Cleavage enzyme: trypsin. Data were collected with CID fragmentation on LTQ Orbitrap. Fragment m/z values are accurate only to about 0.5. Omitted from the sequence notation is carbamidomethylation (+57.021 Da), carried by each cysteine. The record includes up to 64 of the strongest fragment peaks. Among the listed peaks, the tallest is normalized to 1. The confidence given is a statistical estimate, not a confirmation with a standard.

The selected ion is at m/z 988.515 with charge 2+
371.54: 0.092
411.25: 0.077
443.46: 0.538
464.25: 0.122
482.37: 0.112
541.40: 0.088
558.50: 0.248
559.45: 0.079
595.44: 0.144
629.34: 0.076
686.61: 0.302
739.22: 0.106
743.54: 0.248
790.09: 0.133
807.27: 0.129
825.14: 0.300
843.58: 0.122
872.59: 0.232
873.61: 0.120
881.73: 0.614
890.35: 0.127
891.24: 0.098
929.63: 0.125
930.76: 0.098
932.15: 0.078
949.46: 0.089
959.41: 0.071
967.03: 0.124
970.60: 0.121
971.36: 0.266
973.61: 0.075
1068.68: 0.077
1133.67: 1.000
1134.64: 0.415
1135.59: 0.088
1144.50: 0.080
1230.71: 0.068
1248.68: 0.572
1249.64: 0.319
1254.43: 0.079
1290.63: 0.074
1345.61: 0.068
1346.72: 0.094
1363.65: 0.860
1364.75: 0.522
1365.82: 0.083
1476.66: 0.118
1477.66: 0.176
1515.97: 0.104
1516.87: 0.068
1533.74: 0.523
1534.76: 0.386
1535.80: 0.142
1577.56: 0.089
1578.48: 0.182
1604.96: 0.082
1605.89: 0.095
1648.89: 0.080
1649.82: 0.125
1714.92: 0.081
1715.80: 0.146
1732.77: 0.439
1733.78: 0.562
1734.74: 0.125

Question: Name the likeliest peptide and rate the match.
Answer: LTLATIDDFGGWKDAQPK
Estimated probability: 0.99

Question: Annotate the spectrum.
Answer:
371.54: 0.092 [?]
411.25: 0.077 [?]
443.46: 0.538 [y4]
464.25: 0.122 [?]
482.37: 0.112 [b5-H2O]
541.40: 0.088 [y5-NH3]
558.50: 0.248 [y5]
559.45: 0.079 [y5 iso1]
595.44: 0.144 [b6-H2O]
629.34: 0.076 [?]
686.61: 0.302 [y6]
739.22: 0.106 [y13 2+]
743.54: 0.248 [?]
790.09: 0.133 [?]
807.27: 0.129 [?]
825.14: 0.300 [y15 2+]
843.58: 0.122 [b8]
872.59: 0.232 [y7]
873.61: 0.120 [y7 iso1]
881.73: 0.614 [y16 2+]
890.35: 0.127 [?]
891.24: 0.098 [?]
929.63: 0.125 [y8]
930.76: 0.098 [?]
932.15: 0.078 [y17 2+]
949.46: 0.089 [?]
959.41: 0.071 [?]
967.03: 0.124 [?]
970.60: 0.121 [?]
971.36: 0.266 [?]
973.61: 0.075 [b9-NH3]
1068.68: 0.077 [?]
1133.67: 1.000 [y10]
1134.64: 0.415 [y10 iso1]
1135.59: 0.088 [?]
1144.50: 0.080 [?]
1230.71: 0.068 [y11-H2O]
1248.68: 0.572 [y11]
1249.64: 0.319 [y11 iso1]
1254.43: 0.079 [?]
1290.63: 0.074 [b12]
1345.61: 0.068 [y12-H2O]
1346.72: 0.094 [y12-NH3]
1363.65: 0.860 [y12]
1364.75: 0.522 [y12 iso1]
1365.82: 0.083 [?]
1476.66: 0.118 [y13]
1477.66: 0.176 [?]
1515.97: 0.104 [b14-H2O]
1516.87: 0.068 [?]
1533.74: 0.523 [b14]
1534.76: 0.386 [b14 iso1]
1535.80: 0.142 [?]
1577.56: 0.089 [?]
1578.48: 0.182 [?]
1604.96: 0.082 [b15]
1605.89: 0.095 [b15 iso1]
1648.89: 0.080 [y15]
1649.82: 0.125 [?]
1714.92: 0.081 [b16-H2O]
1715.80: 0.146 [b16-NH3]
1732.77: 0.439 [b16]
1733.78: 0.562 [b16 iso1]
1734.74: 0.125 [?]

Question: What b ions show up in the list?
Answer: b8, b12, b14, b15 and b16.

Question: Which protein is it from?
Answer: Sulfate ABC transporter substrate-binding protein (E0H31_14060, A0A8G2MRP7, Rhizobium leguminosarum), residues 308 to 325.

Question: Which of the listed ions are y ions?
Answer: y4, y5, y6, y7, y8, y10, y11, y12, y13, y15, y16 and y17.